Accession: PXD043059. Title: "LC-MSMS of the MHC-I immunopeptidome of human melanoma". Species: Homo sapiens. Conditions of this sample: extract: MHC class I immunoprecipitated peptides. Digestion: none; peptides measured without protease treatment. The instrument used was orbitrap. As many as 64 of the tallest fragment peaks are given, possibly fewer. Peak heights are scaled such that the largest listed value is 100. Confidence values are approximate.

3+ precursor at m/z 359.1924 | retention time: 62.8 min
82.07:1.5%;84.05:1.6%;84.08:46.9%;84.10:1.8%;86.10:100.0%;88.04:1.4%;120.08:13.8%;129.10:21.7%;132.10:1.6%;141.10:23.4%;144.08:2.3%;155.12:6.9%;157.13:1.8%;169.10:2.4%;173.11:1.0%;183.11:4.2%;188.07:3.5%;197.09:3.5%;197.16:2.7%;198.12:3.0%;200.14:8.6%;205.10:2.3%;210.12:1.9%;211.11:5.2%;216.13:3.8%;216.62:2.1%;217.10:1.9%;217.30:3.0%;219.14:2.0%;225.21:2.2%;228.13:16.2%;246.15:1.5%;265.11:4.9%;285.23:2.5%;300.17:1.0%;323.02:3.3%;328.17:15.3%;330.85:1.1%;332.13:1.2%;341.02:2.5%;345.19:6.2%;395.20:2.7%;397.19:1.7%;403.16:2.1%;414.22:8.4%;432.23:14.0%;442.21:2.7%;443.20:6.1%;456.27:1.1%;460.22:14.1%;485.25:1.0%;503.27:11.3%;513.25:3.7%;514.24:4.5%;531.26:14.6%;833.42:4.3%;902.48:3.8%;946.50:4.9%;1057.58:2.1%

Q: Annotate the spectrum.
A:
* 86.10 = imm(L/I)
* 84.08 = imm(K-NH3)
* 328.17 = b3-NH3
* 460.22 = b4
* 432.23 = y3
* 503.27 = y4
* 414.22 = y3-H2O
* 345.19 = b3
* 443.20 = b4-NH3
* 442.21 = b4-H2O
* 205.10 = y1
* 403.16 = internal CDIA
* 88.04 = imm(D)
* 332.13 = internal ICD
* 485.25 = y4-H2O

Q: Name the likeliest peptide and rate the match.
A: KICDIAINW
Confidence: 0.99
Competing matches: nothing close